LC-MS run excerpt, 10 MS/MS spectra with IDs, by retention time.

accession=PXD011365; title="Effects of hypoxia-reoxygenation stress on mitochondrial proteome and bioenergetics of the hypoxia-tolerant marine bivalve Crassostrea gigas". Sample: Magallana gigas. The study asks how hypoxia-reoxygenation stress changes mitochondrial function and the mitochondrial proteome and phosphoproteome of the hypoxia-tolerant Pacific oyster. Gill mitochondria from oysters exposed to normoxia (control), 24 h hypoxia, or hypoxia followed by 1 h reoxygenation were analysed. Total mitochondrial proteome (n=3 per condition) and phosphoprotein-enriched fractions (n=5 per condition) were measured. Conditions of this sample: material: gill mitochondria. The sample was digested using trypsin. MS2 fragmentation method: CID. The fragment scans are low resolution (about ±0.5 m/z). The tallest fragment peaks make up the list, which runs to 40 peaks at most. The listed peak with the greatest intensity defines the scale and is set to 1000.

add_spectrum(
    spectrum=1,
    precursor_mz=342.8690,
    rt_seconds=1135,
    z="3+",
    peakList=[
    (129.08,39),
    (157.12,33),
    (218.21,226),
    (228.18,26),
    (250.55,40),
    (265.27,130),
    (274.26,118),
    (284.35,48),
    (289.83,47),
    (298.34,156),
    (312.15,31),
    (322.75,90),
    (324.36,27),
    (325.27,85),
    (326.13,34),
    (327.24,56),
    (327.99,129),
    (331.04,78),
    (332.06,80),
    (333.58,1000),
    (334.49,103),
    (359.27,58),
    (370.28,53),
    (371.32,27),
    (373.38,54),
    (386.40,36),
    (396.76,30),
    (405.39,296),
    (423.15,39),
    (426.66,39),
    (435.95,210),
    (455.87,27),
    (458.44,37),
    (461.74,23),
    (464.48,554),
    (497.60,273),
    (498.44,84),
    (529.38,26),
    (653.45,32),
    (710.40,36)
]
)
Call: VGVKNPVDAK
Certainty: 99%
Close rivals: none
Modifications: none
Calculated monoisotopic mass: 1025.5869 Da
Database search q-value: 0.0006
Measured neutral mass: 1025.585 Da
Assigned peaks: {"b(2)": 157.12, "y(2)": 218.21, "a(3)": 228.18, "y(5)^2": 265.27, "b(6)^2": 298.34, "y(3)": 333.58, "y(7)^2": 386.40, "b(8)^2": 405.39, "y(8)^2": 435.95, "y(9)^2": 464.48, "y(5)": 529.38}

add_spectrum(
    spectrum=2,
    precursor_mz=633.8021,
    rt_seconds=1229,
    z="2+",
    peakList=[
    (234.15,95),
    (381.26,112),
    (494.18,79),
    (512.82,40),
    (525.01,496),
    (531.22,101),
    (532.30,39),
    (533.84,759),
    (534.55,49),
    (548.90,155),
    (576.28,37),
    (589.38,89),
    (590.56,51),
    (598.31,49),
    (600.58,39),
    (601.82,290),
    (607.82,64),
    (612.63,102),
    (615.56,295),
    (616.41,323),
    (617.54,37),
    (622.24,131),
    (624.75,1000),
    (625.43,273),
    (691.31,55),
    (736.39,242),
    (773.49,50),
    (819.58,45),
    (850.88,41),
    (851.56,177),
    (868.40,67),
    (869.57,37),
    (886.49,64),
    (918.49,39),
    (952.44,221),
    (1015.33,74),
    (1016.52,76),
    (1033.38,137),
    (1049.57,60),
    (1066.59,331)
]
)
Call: SINTDNQLM(ox)SK
Certainty: 99%
Close rivals: none
Modifications: oxidation on M9
Calculated monoisotopic mass: 1265.5922 Da
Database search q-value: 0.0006
Measured neutral mass: 1265.590 Da
Assigned peaks: {"y(2)": 234.15, "y(3)": 381.26, "y(4)": 494.18, "y(9)-H2O^2": 525.01, "b(5)": 531.22, "b(5) iso1": 532.30, "y(9)^2": 533.84, "y(5)": 622.24, "precursor-H2O^2": 624.75, "y(6)": 736.39, "b(7)": 773.49, "y(7)": 851.56, "b(8)-H2O": 868.40, "b(8)-H2O iso1": 869.57, "b(8)": 886.49, "y(8)": 952.44, "b(9)-H2O": 1015.33, "b(9)-NH3": 1016.52, "b(9)": 1033.38, "y(9)-NH3": 1049.57, "y(9)": 1066.59}

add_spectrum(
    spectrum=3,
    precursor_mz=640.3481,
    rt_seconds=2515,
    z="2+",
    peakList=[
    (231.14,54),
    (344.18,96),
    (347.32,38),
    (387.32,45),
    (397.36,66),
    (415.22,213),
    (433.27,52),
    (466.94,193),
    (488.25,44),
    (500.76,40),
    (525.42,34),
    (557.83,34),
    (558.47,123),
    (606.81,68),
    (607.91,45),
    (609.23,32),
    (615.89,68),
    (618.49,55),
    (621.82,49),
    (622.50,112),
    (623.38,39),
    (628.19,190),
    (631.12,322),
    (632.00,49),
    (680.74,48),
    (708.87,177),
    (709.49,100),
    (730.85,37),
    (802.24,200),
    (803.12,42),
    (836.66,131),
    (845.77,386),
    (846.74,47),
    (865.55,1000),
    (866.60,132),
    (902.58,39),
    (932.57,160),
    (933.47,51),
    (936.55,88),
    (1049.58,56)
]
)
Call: TELAPPNPIEAK
Certainty: 99%
Close rivals: none
Modifications: none
Calculated monoisotopic mass: 1278.6820 Da
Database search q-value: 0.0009
Measured neutral mass: 1278.682 Da
Assigned peaks: {"b(2)": 231.14, "b(3)": 344.18, "y(3)": 347.32, "a(4)": 387.32, "b(4)": 415.22, "y(8)^2": 433.27, "y(10)^2": 525.42, "b(6)": 609.23, "precursor-H2O^2": 631.12, "y(8)": 865.55, "y(8) iso1": 866.60, "b(9)": 933.47, "y(9)": 936.55, "y(10)": 1049.58}

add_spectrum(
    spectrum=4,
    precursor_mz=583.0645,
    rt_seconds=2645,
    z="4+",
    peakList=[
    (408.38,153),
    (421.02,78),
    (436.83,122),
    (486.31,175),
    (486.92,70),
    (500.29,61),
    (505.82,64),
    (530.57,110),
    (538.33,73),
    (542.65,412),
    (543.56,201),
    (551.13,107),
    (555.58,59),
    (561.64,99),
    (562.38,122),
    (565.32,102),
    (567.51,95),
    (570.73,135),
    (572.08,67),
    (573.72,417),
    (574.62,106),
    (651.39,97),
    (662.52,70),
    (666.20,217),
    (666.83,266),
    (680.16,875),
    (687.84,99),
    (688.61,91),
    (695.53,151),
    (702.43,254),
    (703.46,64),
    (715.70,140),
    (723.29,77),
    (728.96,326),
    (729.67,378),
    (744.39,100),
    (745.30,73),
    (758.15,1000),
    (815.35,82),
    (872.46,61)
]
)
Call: NAKYPGAIGVGIEGPKEATIDTK
Certainty: 90%
Close rivals: none
Modifications: none
Calculated monoisotopic mass: 2328.2325 Da
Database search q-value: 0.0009
Measured neutral mass: 2328.229 Da
Assigned peaks: {"b(8)^2": 408.38, "b(9)^2": 436.83, "b(10)^2": 486.31, "y(10)^2": 530.57, "b(12)-H2O^2": 562.38, "y(12)^2": 651.39, "y(13)^2": 680.16, "b(7)": 702.43, "b(7) iso1": 703.46, "y(21)^3": 715.70, "y(14)^2": 729.67, "y(15)^2": 758.15, "b(8)": 815.35, "b(9)": 872.46}

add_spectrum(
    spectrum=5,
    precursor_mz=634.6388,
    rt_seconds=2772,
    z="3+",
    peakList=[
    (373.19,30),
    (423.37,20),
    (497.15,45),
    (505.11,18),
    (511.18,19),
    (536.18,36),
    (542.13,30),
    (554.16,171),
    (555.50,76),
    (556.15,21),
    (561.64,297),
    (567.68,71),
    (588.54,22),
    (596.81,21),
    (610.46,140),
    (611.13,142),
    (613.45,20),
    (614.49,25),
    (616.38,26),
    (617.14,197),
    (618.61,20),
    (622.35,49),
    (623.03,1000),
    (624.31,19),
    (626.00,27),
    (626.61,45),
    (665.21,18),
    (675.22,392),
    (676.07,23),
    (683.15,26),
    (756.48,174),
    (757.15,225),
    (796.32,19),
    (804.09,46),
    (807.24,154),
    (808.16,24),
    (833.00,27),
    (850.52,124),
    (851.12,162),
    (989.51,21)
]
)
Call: DSSTYELNFM(ox)QAKPVR
Certainty: 99%
Close rivals: none
Modifications: oxidation on M10
Calculated monoisotopic mass: 1900.8989 Da
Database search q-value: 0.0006
Measured neutral mass: 1900.895 Da
Assigned peaks: {"b(4)-H2O": 373.19, "y(7)^2": 423.37, "b(5)-H2O": 536.18, "b(5)": 554.16, "y(10)^2": 610.46, "y(11)^2": 675.22, "b(6)": 683.15, "y(12)^2": 756.48, "b(7)": 796.32, "y(13)^2": 807.24, "y(14)^2": 850.52}

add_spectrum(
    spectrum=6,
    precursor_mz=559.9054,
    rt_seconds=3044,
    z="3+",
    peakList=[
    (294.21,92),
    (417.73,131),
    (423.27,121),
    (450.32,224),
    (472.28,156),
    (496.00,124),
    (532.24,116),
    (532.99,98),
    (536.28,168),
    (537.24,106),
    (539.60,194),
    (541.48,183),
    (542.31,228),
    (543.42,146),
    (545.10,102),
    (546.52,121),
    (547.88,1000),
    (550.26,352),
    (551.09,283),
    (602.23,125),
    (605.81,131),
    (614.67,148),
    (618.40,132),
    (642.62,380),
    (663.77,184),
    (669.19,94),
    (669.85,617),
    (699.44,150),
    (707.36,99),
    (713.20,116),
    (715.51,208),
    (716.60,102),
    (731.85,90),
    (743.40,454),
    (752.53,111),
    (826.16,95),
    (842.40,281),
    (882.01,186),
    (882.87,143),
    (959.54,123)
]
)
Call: SSFDEM(ox)IGDTEFQR
Certainty: 90%
Close rivals: none
Modifications: oxidation on M6
Calculated monoisotopic mass: 1676.6988 Da
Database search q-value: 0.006
Measured neutral mass: 1676.694 Da
Assigned peaks: {"a(3)": 294.21, "y(3)": 450.32, "y(9)-H2O^2": 547.88, "b(10)^2": 550.26, "b(11)-H2O^2": 605.81, "b(11)^2": 614.67, "y(11)-H2O^2": 669.85, "b(6)": 713.20, "b(13)-H2O^2 or y(12)-H2O^2": 743.40, "y(12)^2 or b(13)^2": 752.53, "b(7)": 826.16}

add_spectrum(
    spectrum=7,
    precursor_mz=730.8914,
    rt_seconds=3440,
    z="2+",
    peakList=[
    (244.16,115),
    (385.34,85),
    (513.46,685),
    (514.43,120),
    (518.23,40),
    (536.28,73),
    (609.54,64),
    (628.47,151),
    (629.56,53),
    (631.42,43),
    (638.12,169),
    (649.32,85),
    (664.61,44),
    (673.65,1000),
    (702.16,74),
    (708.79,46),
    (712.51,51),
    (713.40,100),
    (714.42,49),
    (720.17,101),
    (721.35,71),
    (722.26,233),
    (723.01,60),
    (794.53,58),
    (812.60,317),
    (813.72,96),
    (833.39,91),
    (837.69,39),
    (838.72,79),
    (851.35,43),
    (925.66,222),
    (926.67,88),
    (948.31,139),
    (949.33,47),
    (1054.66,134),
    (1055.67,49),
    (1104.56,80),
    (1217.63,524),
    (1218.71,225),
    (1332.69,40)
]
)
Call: DAGYEIALDRLPK
Certainty: 99%
Close rivals: none
Modifications: none
Calculated monoisotopic mass: 1459.7671 Da
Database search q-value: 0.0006
Measured neutral mass: 1459.768 Da
Assigned peaks: {"b(3) or y(2)": 244.16, "y(4)": 513.46, "y(4) iso1": 514.43, "b(5)-H2O": 518.23, "b(5)": 536.28, "y(5)": 628.47, "y(5) iso1": 629.56, "b(6)-H2O": 631.42, "y(11)^2": 638.12, "b(6)": 649.32, "y(12)-H2O^2": 664.61, "y(12)^2": 673.65, "b(7)-H2O": 702.16, "b(7)": 720.17, "precursor-H2O^2": 722.26, "y(7)-H2O": 794.53, "y(7)": 812.60, "y(7) iso1": 813.72, "b(8)": 833.39, "y(8)": 925.66, "y(8) iso1": 926.67, "b(9)": 948.31, "b(9) iso1": 949.33, "y(9)": 1054.66, "y(9) iso1": 1055.67, "b(10)": 1104.56, "y(10) or b(11)": 1217.63}

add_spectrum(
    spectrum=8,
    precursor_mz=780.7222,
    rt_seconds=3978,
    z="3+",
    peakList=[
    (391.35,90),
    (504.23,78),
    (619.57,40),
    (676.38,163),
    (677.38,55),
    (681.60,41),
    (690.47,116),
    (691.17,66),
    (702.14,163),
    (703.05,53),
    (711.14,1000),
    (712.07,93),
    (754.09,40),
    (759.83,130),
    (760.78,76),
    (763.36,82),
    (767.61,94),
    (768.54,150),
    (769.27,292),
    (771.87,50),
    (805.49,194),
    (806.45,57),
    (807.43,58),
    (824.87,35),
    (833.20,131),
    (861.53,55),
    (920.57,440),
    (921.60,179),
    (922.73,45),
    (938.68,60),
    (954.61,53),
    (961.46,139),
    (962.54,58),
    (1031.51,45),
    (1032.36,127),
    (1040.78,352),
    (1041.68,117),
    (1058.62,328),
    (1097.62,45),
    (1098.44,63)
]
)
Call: LFGFDKVLPM(ox)NTGVEGGETANK
Certainty: 90%
Close rivals: none
Modifications: oxidation on M10
Calculated monoisotopic mass: 2339.1467 Da
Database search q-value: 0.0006
Measured neutral mass: 2339.145 Da
Assigned peaks: {"y(7)": 676.38, "y(7) iso1": 677.38, "b(12)^2 or b(6)-H2O": 690.47, "y(14)-H2O^2": 702.14, "y(14)^2": 711.14, "b(14)-H2O^2 or b(14)-NH3^2": 759.83, "y(15)^2": 767.61, "b(14)^2": 768.54, "y(8)": 805.49, "y(8) iso1": 806.45, "b(7)": 807.43, "b(15)^2": 833.20, "b(16)^2": 861.53, "b(8)": 920.57, "b(8) iso1": 921.60, "y(18)^2": 938.68, "b(18)^2": 954.61, "y(10)": 961.46, "y(10) iso1": 962.54, "y(20)^2 or b(20)^2": 1040.78, "b(21)^2": 1097.62}

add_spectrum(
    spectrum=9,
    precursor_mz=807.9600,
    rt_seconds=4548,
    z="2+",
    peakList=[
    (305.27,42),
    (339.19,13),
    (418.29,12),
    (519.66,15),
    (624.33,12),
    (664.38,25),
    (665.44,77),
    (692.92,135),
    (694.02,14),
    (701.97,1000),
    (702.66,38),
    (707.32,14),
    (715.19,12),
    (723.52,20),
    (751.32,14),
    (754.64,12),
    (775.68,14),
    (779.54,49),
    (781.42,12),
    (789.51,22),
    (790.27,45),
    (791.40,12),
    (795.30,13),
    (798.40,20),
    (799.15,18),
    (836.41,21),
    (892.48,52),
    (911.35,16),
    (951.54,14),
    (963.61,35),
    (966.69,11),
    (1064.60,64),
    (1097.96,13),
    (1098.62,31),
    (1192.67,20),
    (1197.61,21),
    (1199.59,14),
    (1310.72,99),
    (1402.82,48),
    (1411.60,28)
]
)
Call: LVPLQTALDM(ox)VLTGK
Certainty: 99%
Close rivals: none
Modifications: oxidation on M10
Calculated monoisotopic mass: 1613.9062 Da
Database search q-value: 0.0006
Measured neutral mass: 1613.905 Da
Assigned peaks: {"y(3)": 305.27, "y(4)": 418.29, "y(6)": 664.38, "y(13)-H2O^2": 692.92, "y(13)^2": 701.97, "y(7)": 779.54, "b(8)": 836.41, "y(8)": 892.48, "b(9)": 951.54, "y(9)": 963.61, "y(10)": 1064.60, "b(10)": 1098.62, "b(11)": 1197.61, "b(12)": 1310.72, "y(13)": 1402.82, "b(13)": 1411.60}

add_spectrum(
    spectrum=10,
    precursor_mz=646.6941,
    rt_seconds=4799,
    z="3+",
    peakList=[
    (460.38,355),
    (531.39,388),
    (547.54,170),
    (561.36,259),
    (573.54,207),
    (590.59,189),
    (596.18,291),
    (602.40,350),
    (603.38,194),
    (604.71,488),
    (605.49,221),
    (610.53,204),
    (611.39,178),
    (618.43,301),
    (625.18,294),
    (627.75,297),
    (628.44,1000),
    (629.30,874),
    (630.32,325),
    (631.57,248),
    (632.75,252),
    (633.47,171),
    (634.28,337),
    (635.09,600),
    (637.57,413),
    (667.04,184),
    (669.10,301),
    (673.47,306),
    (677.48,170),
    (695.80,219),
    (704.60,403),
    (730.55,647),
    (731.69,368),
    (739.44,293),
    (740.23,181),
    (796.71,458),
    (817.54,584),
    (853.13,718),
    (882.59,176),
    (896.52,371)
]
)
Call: KLSFAENFALSGAAAIISK
Certainty: 99%
Close rivals: none
Modifications: none
Calculated monoisotopic mass: 1937.0622 Da
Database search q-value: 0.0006
Measured neutral mass: 1937.060 Da
Assigned peaks: {"y(4)": 460.38, "y(5)": 531.39, "b(10)^2": 561.36, "y(6)": 602.40, "b(12)^2": 633.47, "b(13)^2": 669.10, "y(7)": 673.47, "b(14)^2": 704.60, "y(8)": 730.55, "y(8) iso1": 731.69, "b(16)^2": 796.71, "y(9)": 817.54, "b(17)^2": 853.13, "b(18)^2": 896.52}